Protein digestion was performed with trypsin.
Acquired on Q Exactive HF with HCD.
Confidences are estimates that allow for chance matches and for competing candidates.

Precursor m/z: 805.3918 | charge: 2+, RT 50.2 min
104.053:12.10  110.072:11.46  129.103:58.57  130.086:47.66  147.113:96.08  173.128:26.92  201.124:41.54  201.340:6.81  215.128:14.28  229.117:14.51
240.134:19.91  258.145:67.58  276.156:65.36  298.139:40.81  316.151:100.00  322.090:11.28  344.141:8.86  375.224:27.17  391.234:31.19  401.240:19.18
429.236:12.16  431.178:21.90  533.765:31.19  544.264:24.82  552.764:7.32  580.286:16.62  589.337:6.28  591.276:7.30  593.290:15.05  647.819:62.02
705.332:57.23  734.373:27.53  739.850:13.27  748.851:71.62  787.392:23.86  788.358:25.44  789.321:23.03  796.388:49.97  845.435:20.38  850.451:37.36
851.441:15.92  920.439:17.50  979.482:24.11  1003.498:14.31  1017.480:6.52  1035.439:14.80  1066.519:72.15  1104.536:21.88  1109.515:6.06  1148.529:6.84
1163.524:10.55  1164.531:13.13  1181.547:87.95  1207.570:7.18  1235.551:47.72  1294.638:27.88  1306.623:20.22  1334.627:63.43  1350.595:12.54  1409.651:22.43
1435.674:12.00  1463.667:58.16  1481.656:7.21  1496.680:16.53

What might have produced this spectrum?
LSDLDSETRSMVEK - 0.99

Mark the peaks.
147.113 y1 | 276.156 y2 | 375.224 y3 | 593.290 y5 | 850.451 y7 | 979.482 y8 | 1066.519 y9 | 533.765 y9 2+ | 1181.547 y10 | 591.276 y10 2+ | 1294.638 y11 | 647.819 y11 2+ | 1409.651 y12 | 705.332 y12 2+ | 1496.680 y13 | 748.851 y13 2+ | 201.124 b2 | 316.151 b3 | 429.236 b4 | 544.264 b5 | 1017.480 b9 | 552.764 b10 2+ | 1235.551 b11 | 1334.627 b12 | 1463.667 b13 | 129.103 y1-H2O | 130.086 y1-NH3 | 258.145 y2-H2O | 1163.524 y10-H2O | 1164.531 y10-NH3 | 739.850 y13-H2O 2+ | 298.139 b3-H2O | 173.128 a2 | 401.240 a4 | 1207.570 a11 | 1306.623 a12 | 1435.674 a13 | 796.388 p-H2O 2+ | 229.117 int DL | 431.178 int SDLD | 104.053 imm. M

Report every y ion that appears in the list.
y1, y2, y3, y5, y7, y8, y9, y10, y11, y12 and y13.

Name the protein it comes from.
Nuclear migration protein nudC (Nudc, O35685), residues 277 to 290.

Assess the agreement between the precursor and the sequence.
Compared with the calculated m/z (805.3905), the error amounts to +1.6 ppm.

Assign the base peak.
You are looking at b3 at m/z 316.151, which corresponds to the first 3 residues (LSD), charge 1+.